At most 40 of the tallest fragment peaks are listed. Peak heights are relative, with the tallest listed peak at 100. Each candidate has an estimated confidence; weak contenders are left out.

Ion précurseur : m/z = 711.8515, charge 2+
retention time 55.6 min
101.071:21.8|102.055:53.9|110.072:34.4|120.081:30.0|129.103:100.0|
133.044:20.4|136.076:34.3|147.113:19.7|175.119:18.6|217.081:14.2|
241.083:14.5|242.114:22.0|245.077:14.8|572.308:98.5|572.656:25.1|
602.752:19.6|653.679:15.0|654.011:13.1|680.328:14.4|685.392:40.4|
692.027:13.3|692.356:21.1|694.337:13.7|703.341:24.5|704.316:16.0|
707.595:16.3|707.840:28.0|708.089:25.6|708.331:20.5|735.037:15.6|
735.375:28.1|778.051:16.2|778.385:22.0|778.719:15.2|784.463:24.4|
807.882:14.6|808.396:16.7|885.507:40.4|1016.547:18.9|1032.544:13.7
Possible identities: {"GTTMM[+15.9949]TVLPEQAK": 0.60, "GTTM[+15.9949]MTVLPEQAK": 0.35}
Fragment matches (best match):
  129.103 y1-H2O+
  572.308 y5+
  102.055 immonium E
  685.392 y6+
  885.507 y8+
  703.341 parent-NH3++
  784.463 y7+
  242.114 b3-H2O+
  101.071 immonium Q
  147.113 y1+
  1032.544 y9+

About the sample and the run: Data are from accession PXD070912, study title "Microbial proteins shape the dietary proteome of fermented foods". Recorded for this sample: material: tempeh; extract: SDS lysate, S-Trap tryptic peptides. Peptides were produced with trypsin as the protease. Instrument: Orbitrap Exploris 480 (fragmentation by HCD).